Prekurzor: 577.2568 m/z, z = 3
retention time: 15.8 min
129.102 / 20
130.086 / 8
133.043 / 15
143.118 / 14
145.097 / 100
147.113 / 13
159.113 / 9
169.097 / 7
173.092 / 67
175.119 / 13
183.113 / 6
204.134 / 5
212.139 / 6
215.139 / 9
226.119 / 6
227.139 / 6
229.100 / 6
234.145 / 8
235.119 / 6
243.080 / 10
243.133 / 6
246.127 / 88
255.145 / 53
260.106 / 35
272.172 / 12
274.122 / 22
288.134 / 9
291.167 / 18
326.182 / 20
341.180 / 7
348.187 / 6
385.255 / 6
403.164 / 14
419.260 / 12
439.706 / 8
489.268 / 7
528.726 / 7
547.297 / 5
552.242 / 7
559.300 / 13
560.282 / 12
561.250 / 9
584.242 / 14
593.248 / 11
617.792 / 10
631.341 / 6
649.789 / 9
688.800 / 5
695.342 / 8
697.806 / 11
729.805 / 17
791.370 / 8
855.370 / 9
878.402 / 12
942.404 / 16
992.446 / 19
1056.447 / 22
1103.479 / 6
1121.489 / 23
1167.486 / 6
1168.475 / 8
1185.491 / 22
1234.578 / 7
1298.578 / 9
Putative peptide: TAVC(cam)IENSC(cam)M(ox)EKGSK
P(correct): 99%
Other possibilities: -
Modifications: carbamidomethylation on C4, carbamidomethylation on C9 and oxidation on M10; Calculated mass: 1728.7481 Da; Explained intensity: 55%; Backbone bonds with an ion: 12 of 14; Source protein: Periostin (POSTN, Q15063); Organism: Homo sapiens; Precursor neutral mass: 1728.749 Da; Stretches of unproven order: T1-A2, M10-E11
Peaks accounted for:
129.102 / 20 (y1-H2O)
130.086 / 8 (y1-NH3)
133.043 / 15 (Imm-C(cam))
143.118 / 14 (?)
145.097 / 100 (a2)
147.113 / 13 (y1)
159.113 / 9 (?)
169.097 / 7 (?)
173.092 / 67 (b2)
175.119 / 13 (?)
183.113 / 6 (?)
204.134 / 5 (?)
212.139 / 6 (?)
215.139 / 9 (?)
226.119 / 6 (?)
227.139 / 6 (?)
229.100 / 6 (?)
234.145 / 8 (y2)
235.119 / 6 (?)
243.080 / 10 (?)
243.133 / 6 (?)
246.127 / 88 (?)
255.145 / 53 (?)
260.106 / 35 (?)
272.172 / 12 (?)
274.122 / 22 (?)
288.134 / 9 (?)
291.167 / 18 (y3)
326.182 / 20 (?)
341.180 / 7 (?)
348.187 / 6 (?)
385.255 / 6 (?)
403.164 / 14 (int. C(cam)IE)
419.260 / 12 (y4)
439.706 / 8 (?)
489.268 / 7 (?)
528.726 / 7 (y9++)
547.297 / 5 (?)
552.242 / 7 (?)
559.300 / 13 (?)
560.282 / 12 (?)
561.250 / 9 (y10-CH4SO++)
584.242 / 14 (y10-H2O++)
593.248 / 11 (y10++)
617.792 / 10 (y11-CH4SO++)
631.341 / 6 (y6-CH4SO)
649.789 / 9 (y11++)
688.800 / 5 (?)
695.342 / 8 (y6)
697.806 / 11 (y12-CH4SO++)
729.805 / 17 (y12++)
791.370 / 8 (y7-CH4SO)
855.370 / 9 (y7)
878.402 / 12 (y8-CH4SO)
942.404 / 16 (y8)
992.446 / 19 (y9-CH4SO)
1056.447 / 22 (y9)
1103.479 / 6 (?)
1121.489 / 23 (y10-CH4SO)
1167.486 / 6 (y10-H2O)
1168.475 / 8 (?)
1185.491 / 22 (y10)
1234.578 / 7 (y11-CH4SO)
1298.578 / 9 (y11)

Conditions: The origin of the sample is Homo sapiens. The sample: clinical group: histologically normal; time: fetal; material: ovary; extract: basic reversed-phase peptide fractionation; method: basic reversed-phase fractionation, LTQ Orbitrap Elite; fraction: 20. Peptides were generated by digestion with trypsin. Frag. method: HCD.